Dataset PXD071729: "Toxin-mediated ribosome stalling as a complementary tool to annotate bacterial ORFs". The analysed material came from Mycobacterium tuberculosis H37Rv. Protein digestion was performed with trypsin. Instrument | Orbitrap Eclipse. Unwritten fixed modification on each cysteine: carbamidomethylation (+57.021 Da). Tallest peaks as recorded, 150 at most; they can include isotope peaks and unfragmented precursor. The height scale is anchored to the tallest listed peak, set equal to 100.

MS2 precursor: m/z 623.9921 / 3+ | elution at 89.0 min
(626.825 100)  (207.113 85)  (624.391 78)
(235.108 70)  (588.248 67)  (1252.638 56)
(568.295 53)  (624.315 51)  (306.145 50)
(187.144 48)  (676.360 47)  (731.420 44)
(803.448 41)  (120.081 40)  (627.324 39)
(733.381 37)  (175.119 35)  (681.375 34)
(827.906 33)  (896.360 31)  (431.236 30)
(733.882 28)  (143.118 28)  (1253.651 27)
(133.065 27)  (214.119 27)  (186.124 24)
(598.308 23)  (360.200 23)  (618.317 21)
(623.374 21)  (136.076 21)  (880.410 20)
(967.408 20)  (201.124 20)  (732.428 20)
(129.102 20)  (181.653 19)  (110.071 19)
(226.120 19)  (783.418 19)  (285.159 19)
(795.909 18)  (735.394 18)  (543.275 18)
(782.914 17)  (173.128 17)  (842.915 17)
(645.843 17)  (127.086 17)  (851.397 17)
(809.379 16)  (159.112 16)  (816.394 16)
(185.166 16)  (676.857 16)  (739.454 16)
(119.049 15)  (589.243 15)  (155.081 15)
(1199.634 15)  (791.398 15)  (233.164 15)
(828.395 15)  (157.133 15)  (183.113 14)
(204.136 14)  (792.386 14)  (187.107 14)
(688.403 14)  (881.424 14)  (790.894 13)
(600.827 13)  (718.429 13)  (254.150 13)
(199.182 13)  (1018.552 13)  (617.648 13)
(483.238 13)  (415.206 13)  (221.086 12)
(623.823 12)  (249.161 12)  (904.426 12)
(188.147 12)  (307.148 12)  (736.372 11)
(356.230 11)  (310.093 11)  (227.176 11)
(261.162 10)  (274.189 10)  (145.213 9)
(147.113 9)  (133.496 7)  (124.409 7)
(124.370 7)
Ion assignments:
ion	m/z
y1+	175.119
y3+	360.200
y4+	431.236
y5+	568.295
y6+	681.375
y11++	598.308
y12+	1252.638
y12++	626.825
y13++	676.360
y14++	733.381
y15++	782.914
b2+	235.108
b3+	306.145
b6+	618.317
b9-NH3+	816.394
a2+	207.113
int. VGG	214.119
imm(H)	110.071
imm(F)	120.081
b3+ isotope	307.148
y12++ isotope	627.324
y13++ isotope	676.857
y14++ isotope	733.882
y15++ isotope	783.418
y12+ isotope	1253.651
Matches:
1. SFAVNVGGTENLLHAGQR (99%)
Molecular formula: C80H128N26O26 | Monoisotopic mass: 1868.9493 Da | Mass error: +2.8 ppm | Share of listed intensity explained: 40% | Protein match: 3 beta-hydroxysteroid dehydrogenase/Delta 5-->4-isomerase (Rv1106c, P9WQP7) | Residues: 103-120 | Organism: Mycobacterium tuberculosis | Precursor neutral mass: 1868.954 Da | Order not shown by the fragments: S1-F2, G8-L12, G16-Q17